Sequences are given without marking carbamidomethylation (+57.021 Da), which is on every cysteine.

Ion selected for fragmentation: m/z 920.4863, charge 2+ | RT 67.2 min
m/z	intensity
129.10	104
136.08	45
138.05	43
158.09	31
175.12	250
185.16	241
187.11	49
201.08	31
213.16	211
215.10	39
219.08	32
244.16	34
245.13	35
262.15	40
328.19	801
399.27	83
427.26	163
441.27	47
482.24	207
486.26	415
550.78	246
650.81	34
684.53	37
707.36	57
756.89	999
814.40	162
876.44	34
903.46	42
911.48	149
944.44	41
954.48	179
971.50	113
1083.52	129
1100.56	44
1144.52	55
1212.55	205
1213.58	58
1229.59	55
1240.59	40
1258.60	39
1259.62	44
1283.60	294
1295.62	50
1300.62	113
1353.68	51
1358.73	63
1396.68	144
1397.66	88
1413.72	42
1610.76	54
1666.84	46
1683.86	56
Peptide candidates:
1. VLDVLAEEGYIRGYSR (prob. 99%)
PTMs: none | Theoretical neutral mass: 1838.9527 Da | Mass error: +2.9 ppm
Fragment ions: {"136.08": "Y immonium", "158.09": "y1-NH3", "175.12": "y1", "185.16": "a2", "187.11": "int. DV-CO", "201.08": "int. AE", "213.16": "b2", "215.10": "int. DV", "245.13": "y2-NH3", "262.15": "y2", "328.19": "b3", "427.26": "b4", "482.24": "y4", "486.26": "y8++", "550.78": "y9++", "650.81": "y11++", "707.36": "y12++", "756.89": "y13++", "814.40": "y14++", "911.48": "prec-H2O++", "954.48": "y8-NH3", "971.50": "y8", "1083.52": "y9-NH3", "1100.56": "y9", "1212.55": "y10-NH3", "1229.59": "y10", "1283.60": "y11-NH3", "1300.62": "y11", "1358.73": "b12", "1396.68": "y12-NH3", "1413.72": "y12", "1610.76": "y14-NH3"}

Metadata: The specimen is from Hyphomicrobium sp. MC8b. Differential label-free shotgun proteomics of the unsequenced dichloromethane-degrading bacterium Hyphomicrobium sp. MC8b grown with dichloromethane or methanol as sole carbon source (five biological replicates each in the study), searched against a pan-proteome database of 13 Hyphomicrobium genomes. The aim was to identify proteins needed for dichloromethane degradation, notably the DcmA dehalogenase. Protein digestion was performed with trypsin. Instrument for these spectra: Q Exactive HF.